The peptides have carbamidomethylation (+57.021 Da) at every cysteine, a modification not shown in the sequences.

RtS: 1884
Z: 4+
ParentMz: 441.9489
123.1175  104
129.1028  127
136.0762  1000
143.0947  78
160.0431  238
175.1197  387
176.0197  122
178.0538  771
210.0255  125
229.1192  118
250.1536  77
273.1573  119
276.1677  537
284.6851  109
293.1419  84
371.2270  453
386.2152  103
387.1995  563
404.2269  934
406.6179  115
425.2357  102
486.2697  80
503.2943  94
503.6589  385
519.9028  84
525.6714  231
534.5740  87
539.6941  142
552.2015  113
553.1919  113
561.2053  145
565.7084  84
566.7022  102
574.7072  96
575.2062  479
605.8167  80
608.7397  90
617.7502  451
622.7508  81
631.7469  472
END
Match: YSFCTDHTVLVQTR plus a calcium ion in place of two protons (+37.947 Da), site not determined
Assignment confidence: strong
From protein: Fibronectin (FN1, P02751)
Protein positions: 398-411
Taxon: Homo sapiens
Precursor neutral mass: 1763.766 Da
Explained peaks:
  175.1197 y1+ +R
  276.1677 y2+ +T
  404.2269 y3+ +Q
  503.2943 y4+ +V
  534.5740 y13+++
  525.6714 b8++
  575.2062 b9++ +V
  631.7469 b10++ +L
  386.2152 y3-H2O+
  387.1995 y3-NH3+
  486.2697 y4-NH3+
  136.0762 imm. Y

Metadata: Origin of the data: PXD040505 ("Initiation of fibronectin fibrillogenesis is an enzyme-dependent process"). The material is from Homo sapiens. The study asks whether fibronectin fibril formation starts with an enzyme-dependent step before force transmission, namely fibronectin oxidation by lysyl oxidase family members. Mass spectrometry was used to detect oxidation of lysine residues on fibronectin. Digest: trypsin. Fragmentation type: HCD.